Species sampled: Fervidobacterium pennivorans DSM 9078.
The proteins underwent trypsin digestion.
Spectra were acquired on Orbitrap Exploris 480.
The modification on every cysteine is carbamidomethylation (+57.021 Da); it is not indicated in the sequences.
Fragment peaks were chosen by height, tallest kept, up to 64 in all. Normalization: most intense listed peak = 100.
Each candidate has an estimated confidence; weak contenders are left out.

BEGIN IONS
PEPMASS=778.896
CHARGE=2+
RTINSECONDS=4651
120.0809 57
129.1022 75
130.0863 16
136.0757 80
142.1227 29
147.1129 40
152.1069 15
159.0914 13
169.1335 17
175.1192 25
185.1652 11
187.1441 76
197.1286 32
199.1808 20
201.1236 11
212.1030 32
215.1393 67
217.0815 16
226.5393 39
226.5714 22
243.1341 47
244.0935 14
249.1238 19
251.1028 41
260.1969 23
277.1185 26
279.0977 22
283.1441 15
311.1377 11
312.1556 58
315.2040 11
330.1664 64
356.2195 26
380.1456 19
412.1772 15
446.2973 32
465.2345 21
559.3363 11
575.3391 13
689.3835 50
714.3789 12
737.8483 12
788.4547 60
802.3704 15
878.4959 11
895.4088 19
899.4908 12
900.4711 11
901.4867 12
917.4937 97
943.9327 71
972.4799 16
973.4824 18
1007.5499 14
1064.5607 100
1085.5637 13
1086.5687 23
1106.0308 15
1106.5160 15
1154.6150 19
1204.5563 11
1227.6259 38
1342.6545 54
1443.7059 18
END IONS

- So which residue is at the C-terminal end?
  K, that is, lysine.

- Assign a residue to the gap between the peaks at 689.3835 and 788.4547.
  The spacing of 99.0712 matches valine (V), whose residue mass is 99.0684.

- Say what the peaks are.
  147.1129 = y1 +K, 260.1969 = y2 +L, 446.2973 = y4 +SV, 575.3391 = y5 +E, 689.3835 = y6 +N, 788.4547 = y7 +V, 917.4937 = y8 +E, 1064.5607 = y9 +F, 1227.6259 = y10 +Y, 1342.6545 = y11 +D, 1443.7059 = y12 +T, 215.1393 = b2 +LT, 330.1664 = b3 +D, 129.1022 = y1-H2O, 130.0863 = y1-NH3, 899.4908 = y8-H2O, 900.4711 = y8-NH3, 197.1286 = b2-H2O, 312.1556 = b3-H2O, 187.1441 = a2, 217.0815 = int(TD), 244.0935 = int(NE), 249.1238 = int(FE-CO), 251.1028 = int(DY-CO), 277.1185 = int(FE), 279.0977 = int(DY), 283.1441 = int(YF-CO), 311.1377 = int(YF), 380.1456 = int(TDY), 120.0809 = F immonium, 136.0757 = Y immonium

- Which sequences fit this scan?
  LTDYFEVNESVLK
Conf.: 99%